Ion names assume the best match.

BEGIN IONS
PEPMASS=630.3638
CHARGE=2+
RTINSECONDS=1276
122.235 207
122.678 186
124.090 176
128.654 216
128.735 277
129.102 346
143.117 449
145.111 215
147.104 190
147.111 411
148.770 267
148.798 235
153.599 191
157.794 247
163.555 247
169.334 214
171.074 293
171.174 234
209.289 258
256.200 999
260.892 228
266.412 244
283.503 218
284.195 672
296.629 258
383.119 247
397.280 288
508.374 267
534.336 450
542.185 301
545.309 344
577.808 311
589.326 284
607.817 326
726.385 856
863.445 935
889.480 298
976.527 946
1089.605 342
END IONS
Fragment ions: 147.111 [y1+ +K], 589.326 [y6+], 726.385 [y7+ +H], 863.445 [y8+ +H], 976.527 [y9+ +L], 1089.605 [y10+ +L], 545.309 [y10++], 284.195 [b2+ +(cam)-IL], 397.280 [b3+ +L], 534.336 [b4+ +H], 129.102 [y1-H2O+], 143.117 [a1+], 256.200 [a2+]
Sequence: (cam)-ILLHHAANSVK
Conf.: 85%
Modified residues: carbamidomethylation on the N-terminus
Elemental formula: C56H94N18O15
Bonds covered: 6 of 10
Observed mass: 1258.713 Da
Residues whose order the peaks leave open: A6-V10

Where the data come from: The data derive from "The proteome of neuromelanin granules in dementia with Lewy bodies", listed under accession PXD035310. Material from Homo sapiens was analysed. enzyme=trypsin. Fragmentation was carried out by HCD, with Orbitrap Fusion Lumos as the instrument.